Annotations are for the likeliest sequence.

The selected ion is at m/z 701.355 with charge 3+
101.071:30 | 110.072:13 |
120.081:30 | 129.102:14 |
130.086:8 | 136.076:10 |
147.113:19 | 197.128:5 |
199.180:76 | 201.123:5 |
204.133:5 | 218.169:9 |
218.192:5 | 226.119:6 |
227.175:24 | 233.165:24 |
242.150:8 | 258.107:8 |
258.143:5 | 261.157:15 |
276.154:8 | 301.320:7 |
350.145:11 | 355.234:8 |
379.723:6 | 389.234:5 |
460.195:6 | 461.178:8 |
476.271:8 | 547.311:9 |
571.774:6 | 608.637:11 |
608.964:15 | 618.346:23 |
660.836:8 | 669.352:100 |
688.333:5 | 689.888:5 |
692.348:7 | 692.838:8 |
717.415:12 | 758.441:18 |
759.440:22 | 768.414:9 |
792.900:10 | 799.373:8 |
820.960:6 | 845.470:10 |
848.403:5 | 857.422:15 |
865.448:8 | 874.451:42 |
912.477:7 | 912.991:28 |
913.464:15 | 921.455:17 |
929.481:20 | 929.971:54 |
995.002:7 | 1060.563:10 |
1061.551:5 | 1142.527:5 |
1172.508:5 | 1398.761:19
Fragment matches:
101.071  imm(Q)
110.072  imm(H)
120.081  imm(F)
129.102  y1-H2O
130.086  y1-NH3
147.113  y1
204.133  y2
233.165  a2
261.157  b2
689.888  y13^2+
792.900  y15^2+
799.373  b14-H2O^2+
848.403  y16-H2O^2+
857.422  y16^2+
921.455  b16^2+
995.002  y18^2+
First choice: LFQECCPHSTDRVVLIGGK
How sure: 0.90
Could also be: -
Elemental formula: C91H148N26O27S2 | Monoisotopic mass: 2101.0449 Da | Share of listed intensity explained: 24% | Cleavages seen: 8 of 18 | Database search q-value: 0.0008 | Source protein: Heterogeneous nuclear ribonucleoprotein K (Hnrnpk, P61979) | Location: 180-198 | Neutral mass: 2101.043 Da | Order taken from the database: P7-I16

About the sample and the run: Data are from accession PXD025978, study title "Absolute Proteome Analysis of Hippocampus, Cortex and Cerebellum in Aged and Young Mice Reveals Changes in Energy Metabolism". The sample comes from Mus musculus. The sample: strain: C57BL/10J; extract: SDS lysate, MED FASP LysC and trypsin digest. Enzymatic digestion was performed using trypsin. Spectra were acquired by HCD fragmentation; the instrument was Q Exactive HF.